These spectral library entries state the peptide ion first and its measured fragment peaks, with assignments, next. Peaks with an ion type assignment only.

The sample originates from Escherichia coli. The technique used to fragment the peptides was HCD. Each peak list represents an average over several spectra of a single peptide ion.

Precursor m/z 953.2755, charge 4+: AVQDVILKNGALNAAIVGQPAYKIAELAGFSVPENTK
332.161: 5 "int. PAY"
341.147: 6 "int. PEN"
362.204: 9 "y3"
414.198: 9 "b4"
460.261: 6 "int. PAYK"
513.267: 15 "b5"
570.289: 6 "y5-18"
571.275: 7 "y5-17"
588.300: 100 "y5"
626.353: 14 "b6"
668.885: 8 "b13^2"
669.390: 9 "b13^2 13C"
687.369: 15 "y6"
695.892: 5 "b14-17^2"
704.403: 40 "b14^2"
731.409: 12 "b15-17^2"
739.440: 8 "b7"
739.923: 19 "b15^2"
774.404: 30 "y7"
796.471: 9 "b16^2"
921.467: 15 "y8"
961.471: 24 "y9-17"
968.007: 12 "y18^2"
978.490: 51 "y9"
1032.514: 14 "y10-17"
1049.527: 20 "y10"
1060.556: 13 "y20^2"
1104.106: 5 "b22^2"
1109.641: 9 "b11"
1110.088: 11 "y21^2"
1110.603: 14 "y21^2 13C"
1144.607: 6 "y11-18"
1162.621: 9 "y11"
1166.628: 6 "y22^2"
1224.718: 5 "b24^2"
1291.650: 8 "y12"
1324.754: 15 "b26^2"
1362.700: 7 "y13"
1475.784: 5 "y14"
1478.851: 6 "b15"
1591.914: 5 "b16"
1876.094: 5 "b19"
Probability correct: 0.99